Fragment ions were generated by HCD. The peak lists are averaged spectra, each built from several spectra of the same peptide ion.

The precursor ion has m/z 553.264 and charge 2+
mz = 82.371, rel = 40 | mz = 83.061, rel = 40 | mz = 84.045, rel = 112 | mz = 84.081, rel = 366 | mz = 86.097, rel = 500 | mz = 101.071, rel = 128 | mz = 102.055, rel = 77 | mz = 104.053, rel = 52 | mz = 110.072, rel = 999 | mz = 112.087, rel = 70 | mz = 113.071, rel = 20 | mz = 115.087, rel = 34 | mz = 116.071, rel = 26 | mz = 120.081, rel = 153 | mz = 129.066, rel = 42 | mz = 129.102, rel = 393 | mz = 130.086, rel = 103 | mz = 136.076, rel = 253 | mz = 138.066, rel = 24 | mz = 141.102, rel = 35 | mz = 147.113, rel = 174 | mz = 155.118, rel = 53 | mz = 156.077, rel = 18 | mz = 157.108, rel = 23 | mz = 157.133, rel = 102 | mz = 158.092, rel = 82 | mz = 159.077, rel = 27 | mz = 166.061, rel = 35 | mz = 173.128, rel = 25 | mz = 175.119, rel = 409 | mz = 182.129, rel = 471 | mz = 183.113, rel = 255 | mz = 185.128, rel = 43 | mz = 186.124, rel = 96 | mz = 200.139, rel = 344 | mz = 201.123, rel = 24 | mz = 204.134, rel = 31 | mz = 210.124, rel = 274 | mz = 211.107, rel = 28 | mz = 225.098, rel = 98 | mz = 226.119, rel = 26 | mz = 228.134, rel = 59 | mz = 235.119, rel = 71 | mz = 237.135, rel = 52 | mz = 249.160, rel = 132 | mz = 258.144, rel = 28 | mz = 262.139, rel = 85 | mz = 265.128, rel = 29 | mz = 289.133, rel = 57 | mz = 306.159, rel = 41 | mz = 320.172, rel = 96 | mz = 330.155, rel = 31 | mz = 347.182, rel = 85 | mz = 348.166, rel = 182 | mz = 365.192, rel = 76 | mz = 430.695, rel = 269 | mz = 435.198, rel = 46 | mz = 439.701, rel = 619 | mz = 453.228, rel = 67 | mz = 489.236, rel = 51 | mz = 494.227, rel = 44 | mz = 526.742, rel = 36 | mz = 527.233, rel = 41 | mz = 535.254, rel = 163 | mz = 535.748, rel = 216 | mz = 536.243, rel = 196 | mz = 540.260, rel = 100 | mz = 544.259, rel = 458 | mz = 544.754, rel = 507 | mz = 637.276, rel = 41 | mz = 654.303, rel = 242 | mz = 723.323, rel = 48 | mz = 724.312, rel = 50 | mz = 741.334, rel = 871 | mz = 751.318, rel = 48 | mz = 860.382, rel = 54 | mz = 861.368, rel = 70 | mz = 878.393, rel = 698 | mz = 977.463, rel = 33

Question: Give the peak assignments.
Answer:
- 110.072: imm. H
- 741.334: y6
- 878.393: y7
- 439.701: y7++
- 544.754: prec-NH3++
- 544.259: prec-H2O++
- 175.119: y1
- 200.139: a2
- 210.124: b2-H2O
- 430.695: y7-H2O++
- 654.303: y5
- 348.166: b3-NH3
- 120.081: imm. F
- 101.071: a1
- 84.045: imm. Q-NH3
- 540.260: y4
- 225.098: HS internal
- 347.182: b3-H2O
- 158.092: y1-NH3
- 365.192: b3
- 861.368: y7-NH3
- 112.087: imm. R-NH3
- 453.228: y3
- 228.134: b2
- 289.133: y2-NH3
- 860.382: y7-H2O
- 237.135: VH internal
- 104.053: imm. M
- 489.236: y8++
- 724.312: y6-NH3
- 723.323: y6-H2O
- 435.198: b4-NH3
- 306.159: y2
- 637.276: y5-NH3
- 977.463: y8
- 211.107: b2-NH3
- 157.108: y1-H2O

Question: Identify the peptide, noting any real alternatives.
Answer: QVHSNSFMR (confidence 0.99)